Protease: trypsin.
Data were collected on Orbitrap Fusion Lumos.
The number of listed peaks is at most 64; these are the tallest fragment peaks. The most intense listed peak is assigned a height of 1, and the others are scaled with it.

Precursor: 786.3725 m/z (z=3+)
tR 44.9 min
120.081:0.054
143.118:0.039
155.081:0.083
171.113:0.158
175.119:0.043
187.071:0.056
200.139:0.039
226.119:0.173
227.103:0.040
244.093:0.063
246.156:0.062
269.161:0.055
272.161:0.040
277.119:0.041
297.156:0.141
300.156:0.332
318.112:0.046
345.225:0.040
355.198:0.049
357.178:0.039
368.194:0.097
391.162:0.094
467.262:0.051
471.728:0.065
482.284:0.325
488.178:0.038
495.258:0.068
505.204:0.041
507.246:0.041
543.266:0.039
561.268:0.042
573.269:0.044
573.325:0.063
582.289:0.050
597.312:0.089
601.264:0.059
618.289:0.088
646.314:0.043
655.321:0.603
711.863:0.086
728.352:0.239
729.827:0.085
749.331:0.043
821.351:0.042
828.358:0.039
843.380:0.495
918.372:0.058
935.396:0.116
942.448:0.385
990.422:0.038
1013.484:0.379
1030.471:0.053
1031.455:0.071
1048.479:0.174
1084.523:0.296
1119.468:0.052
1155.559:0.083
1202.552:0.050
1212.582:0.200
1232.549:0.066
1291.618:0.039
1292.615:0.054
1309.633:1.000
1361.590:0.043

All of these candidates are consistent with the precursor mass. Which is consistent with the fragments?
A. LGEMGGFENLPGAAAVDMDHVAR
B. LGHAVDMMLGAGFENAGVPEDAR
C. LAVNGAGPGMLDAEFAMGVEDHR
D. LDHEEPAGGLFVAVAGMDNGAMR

A, that is, LGEMGGFENLPGAAAVDMDHVAR.

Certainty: high, 99%
What each peak is:
1309.633: y13
655.321: y13^2+
843.380: y7
942.448: y8
1013.484: y9
300.156: b3
482.284: y4
1084.523: y10
728.352: y6
1212.582: y12
1048.479: b10
226.119: internal-PGA
171.113: b2
297.156: internal-PGAA
935.396: b9
368.194: internal-PGAAA
391.162: internal-FEN
597.312: y5
711.863: y14^2+
1155.559: y11
155.081: internal-PG
1031.455: b10-NH3
471.728: y8^2+
244.093: internal-EN
246.156: y2
918.372: b9-NH3
187.071: internal-GE
1292.615: y13-NH3
120.081: imm. F
1030.471: b10-H2O
467.262: internal-PGAAAV
1202.552: b12
318.112: internal-GEM
646.314: y13-H2O^2+
175.119: y1
821.351: b8
507.246: y9^2+
277.119: internal-FE
345.225: y3
272.161: a3
1291.618: y13-H2O
357.178: internal-ENL
143.118: a2